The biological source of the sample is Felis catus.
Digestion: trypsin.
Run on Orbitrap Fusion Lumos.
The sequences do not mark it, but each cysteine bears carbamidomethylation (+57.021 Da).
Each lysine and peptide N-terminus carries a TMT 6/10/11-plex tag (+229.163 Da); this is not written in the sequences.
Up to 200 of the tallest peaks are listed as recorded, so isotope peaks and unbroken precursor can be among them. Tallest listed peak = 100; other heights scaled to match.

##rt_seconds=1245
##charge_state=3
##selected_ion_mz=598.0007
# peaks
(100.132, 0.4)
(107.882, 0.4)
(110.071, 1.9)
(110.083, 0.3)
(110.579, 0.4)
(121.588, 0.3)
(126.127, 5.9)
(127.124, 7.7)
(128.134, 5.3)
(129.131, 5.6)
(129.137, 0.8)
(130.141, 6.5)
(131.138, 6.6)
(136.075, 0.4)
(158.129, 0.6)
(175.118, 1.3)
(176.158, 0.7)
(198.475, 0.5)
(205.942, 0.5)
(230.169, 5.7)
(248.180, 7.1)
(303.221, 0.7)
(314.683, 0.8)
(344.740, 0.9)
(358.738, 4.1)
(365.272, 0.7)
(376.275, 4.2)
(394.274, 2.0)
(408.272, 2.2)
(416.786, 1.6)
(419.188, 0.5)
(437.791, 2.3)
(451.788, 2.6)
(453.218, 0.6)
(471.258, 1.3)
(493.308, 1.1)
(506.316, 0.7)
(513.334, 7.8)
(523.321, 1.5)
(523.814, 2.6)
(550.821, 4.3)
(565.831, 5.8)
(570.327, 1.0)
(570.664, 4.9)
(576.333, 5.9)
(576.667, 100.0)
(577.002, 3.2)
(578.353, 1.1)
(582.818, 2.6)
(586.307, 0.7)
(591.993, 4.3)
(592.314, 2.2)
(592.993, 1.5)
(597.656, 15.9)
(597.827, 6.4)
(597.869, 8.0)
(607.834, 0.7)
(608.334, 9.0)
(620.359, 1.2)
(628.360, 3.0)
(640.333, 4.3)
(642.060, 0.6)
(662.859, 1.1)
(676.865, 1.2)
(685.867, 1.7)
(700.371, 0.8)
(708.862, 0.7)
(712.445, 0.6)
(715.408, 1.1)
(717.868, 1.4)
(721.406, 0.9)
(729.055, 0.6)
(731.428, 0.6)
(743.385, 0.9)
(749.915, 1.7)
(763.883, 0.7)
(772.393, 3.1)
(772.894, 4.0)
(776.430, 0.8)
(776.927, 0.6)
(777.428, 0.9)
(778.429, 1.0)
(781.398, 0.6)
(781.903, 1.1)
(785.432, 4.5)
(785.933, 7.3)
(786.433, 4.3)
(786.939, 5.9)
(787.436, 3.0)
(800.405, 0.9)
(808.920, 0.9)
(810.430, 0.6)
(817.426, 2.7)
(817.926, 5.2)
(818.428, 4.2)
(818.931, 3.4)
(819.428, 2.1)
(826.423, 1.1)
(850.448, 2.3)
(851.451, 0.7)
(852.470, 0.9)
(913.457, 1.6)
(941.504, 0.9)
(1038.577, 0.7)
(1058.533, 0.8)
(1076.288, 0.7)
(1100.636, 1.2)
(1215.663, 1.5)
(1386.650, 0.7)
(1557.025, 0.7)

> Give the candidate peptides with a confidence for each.
KEVSM(+15.99)DDHK
Assignment confidence: 99%

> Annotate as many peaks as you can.
576.667: precursor-64^3
513.334: y2
127.124: reporter ion
131.138: reporter ion
130.141: reporter ion
126.127: reporter ion
230.169: intact tag
129.131: reporter ion
128.134: reporter ion
591.993: precursor-18^3
640.333: b7^2
376.275: y1
358.738: b2^2
577.002: precursor-64^3+i
628.360: y3
582.818: b6^2
451.788: b4^2
408.272: b3^2
110.071: Imm-H
913.457: y6-64
1215.663: b7-64
1100.636: b6-64
826.423: y5-64
743.385: y4
129.137: reporter ion
314.683: y3^2
708.862: b8^2

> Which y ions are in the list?
y1, y2, y3 and y4.

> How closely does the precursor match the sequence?
Theoretical m/z 598.0008; mass error -0.1 ppm.

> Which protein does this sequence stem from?
Sodium/potassium-transporting ATPase subunit alpha (ATP1A1, A0ABI8A2Q4), residues 67 to 75.